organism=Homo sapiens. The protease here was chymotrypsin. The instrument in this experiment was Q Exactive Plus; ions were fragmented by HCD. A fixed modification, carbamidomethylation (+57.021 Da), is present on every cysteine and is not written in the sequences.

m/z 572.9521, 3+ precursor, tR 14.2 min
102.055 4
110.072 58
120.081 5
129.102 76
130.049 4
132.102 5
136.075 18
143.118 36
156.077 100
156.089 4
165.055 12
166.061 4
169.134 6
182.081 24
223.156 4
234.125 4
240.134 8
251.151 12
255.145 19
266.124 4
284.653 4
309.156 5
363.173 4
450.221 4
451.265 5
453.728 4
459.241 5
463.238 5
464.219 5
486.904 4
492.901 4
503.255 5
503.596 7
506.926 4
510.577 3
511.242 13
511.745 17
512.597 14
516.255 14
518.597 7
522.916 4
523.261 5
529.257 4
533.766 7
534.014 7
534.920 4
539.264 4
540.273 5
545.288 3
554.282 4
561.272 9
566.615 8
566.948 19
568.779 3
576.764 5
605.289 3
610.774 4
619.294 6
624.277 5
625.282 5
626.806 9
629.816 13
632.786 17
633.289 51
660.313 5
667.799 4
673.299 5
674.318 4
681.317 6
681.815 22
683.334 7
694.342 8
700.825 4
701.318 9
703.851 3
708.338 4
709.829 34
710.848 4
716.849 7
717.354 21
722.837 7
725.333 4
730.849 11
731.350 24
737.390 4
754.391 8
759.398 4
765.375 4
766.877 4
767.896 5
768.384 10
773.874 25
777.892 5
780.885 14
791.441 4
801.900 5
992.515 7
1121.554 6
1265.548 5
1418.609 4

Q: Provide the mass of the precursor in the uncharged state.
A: 1715.834 Da, from (m/z − 1.00728) × 3.

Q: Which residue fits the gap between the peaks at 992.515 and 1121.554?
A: That is a gap of 129.039, so it matches glutamate (E) (residue mass 129.043).

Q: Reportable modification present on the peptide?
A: No, none to report.

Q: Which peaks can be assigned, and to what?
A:
mz,ion
102.055,immonium E
110.072,immonium H
136.075,immonium Y
143.118,a2
182.081,y1
363.173,b6++
459.241,b4
516.255,y12+++
566.948,precursor-H2O+++
629.816,y10++
700.825,y11-H2O++
701.318,y11-NH3++
709.829,y11++
725.333,b6
759.398,b13-H2O++
765.375,y12-NH3++
768.384,b13++
773.874,y12++
791.441,y6
992.515,y8
1121.554,y9

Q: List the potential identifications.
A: GIKCHENSPRKEVY
Confidence: very high, 99%
Not ruled out: none close